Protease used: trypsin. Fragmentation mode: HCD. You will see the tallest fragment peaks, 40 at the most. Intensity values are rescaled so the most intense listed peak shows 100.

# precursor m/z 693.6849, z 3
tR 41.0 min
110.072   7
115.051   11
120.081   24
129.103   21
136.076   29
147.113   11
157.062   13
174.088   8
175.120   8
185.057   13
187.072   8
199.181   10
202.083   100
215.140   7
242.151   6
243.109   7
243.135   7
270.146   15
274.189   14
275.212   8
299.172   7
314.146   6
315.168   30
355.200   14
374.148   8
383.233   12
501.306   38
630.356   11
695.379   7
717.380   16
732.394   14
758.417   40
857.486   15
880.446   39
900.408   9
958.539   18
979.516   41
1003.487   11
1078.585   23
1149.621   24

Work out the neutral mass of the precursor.
Using (m/z − 1.00728) × 3, the mass is 2078.033 Da.

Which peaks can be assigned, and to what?
147.11 is y1 +K, 275.21 is y2 +K, 501.31 is y4 +PE, 717.38 is y6 +SE, 880.45 is y7 +Y, 979.52 is y8 +V, 1078.59 is y9 +V, 1149.62 is y10 +A, 202.08 is b2 +SN, 315.17 is b3 +L, 129.10 is y1-H2O, 242.15 is y4-H2O^2, 185.06 is b2-NH3, 174.09 is a2, 215.14 is internal LE-CO, 243.11 is internal NQ, 243.14 is internal LE, 299.17 is internal QAV, 314.15 is internal NQA, 355.20 is internal PEK, 136.08 is imm. Y

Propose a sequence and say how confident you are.
SNLLEMNQAVVYSEPEKK - 99%
Apparently also in the isolation window: EGLQTVGALQDVR, charge 2, m/z 693.37; its peaks: 175.12 is y1, 187.07 is b2, 274.19 is y2, 630.36 is y5, 758.42 is y7, 857.49 is y8, 958.54 is y9